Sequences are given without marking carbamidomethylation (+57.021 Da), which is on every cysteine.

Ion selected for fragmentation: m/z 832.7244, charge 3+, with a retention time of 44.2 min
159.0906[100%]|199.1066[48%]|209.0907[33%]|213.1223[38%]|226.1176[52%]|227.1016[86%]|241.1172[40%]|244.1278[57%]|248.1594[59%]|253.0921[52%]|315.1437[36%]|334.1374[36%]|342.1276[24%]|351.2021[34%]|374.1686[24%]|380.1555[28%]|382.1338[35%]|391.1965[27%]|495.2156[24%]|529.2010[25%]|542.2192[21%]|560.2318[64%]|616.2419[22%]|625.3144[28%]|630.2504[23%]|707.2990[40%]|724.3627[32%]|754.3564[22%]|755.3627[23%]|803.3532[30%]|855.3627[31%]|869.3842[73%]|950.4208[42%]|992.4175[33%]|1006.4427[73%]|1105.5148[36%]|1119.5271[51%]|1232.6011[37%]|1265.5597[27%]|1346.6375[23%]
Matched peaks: [(248.1594, "y2 +TK"), (625.3144, "y5 +FSE[+14.0157]"), (754.3564, "y6 +E"), (869.3842, "y7 +D"), (1006.4427, "y8 +H"), (1119.5271, "y9 +I"), (1232.6011, "y10 +I"), (244.1278, "b2 +KD"), (803.3532, "b7"), (950.4208, "b8 +F"), (495.2156, "y8-NH3++"), (226.1176, "b2-H2O"), (227.1016, "b2-NH3"), (253.0921, "int. HD"), (315.1437, "int. WQ"), (334.1374, "int. EFG"), (342.1276, "int. DPE"), (374.1686, "int. PEF"), (382.1338, "int. HDE"), (529.2010, "int. HDEF"), (560.2318, "int. PEFGE"), (707.2990, "int. PEFGEF"), (159.0906, "imm W")]
Assignment: KDPEFGEFWQIIHDEFSE[+14.0157]TK [medium, 80%]
Precursor neutral mass: 2495.151 Da

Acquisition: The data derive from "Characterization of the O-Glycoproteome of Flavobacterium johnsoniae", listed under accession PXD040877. Sample from Flavobacterium johnsoniae UW101. Experimental condition: strain: UW101; material: soluble fraction; extract: SDS-PAGE gel bands, trypsin digest. Proteolytic enzyme: trypsin. Run on Orbitrap Fusion Lumos.